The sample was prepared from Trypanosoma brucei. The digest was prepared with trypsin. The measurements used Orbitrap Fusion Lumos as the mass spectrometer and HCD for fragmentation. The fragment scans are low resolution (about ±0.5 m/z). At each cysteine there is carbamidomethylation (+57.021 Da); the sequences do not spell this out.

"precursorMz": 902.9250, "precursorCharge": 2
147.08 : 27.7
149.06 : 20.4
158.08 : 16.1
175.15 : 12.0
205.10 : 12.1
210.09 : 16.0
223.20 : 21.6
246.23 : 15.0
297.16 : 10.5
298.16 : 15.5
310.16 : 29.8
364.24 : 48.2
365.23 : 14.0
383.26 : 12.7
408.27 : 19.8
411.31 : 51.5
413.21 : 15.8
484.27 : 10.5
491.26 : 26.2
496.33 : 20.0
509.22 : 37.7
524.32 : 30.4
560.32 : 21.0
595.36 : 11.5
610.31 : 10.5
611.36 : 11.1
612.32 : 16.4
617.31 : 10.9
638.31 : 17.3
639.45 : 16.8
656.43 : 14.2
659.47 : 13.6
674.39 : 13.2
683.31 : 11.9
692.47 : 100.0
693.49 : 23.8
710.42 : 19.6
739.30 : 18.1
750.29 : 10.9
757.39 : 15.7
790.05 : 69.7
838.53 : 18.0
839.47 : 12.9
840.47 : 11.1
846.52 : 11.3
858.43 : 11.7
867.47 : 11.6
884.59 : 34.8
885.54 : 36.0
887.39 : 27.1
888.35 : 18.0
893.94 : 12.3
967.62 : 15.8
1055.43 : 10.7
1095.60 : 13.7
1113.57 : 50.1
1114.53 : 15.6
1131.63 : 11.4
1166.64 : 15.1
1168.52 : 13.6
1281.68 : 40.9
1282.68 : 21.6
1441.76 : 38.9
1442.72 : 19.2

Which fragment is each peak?
y1: 147.08
y2: 310.16
y3: 411.31
y5: 595.36
y6: 692.47
y8: 967.62
y8^2+: 484.27
y9: 1095.60
y10: 1166.64
y11: 1281.68
y12: 1441.76
y13^2+: 790.05
y14^2+: 846.52
b3: 364.24
b6: 710.42
b7: 838.53
b9: 1113.57
y6-H2O: 674.39
a4: 496.33
a5: 611.36
y4 or b4: 524.32
precursor-H2O^2+: 893.94
b3 M+1: 365.23
y6 M+1: 693.49
b9 M+1: 1114.53
y11 M+1: 1282.68
y12 M+1: 1442.72

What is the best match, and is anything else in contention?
{"ILHCDAQCDPALTYK": "99%"}

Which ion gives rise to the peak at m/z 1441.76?
m/z 1441.76: y12, the last 12 residues (CDAQCDPALTYK), charge 1+.

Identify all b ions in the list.
b3, b6, b7 and b9.

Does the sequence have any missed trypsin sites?
No.

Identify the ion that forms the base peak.
The annotation at m/z 692.47 is y6, which stands for the last 6 residues (PALTYK), charge 1+.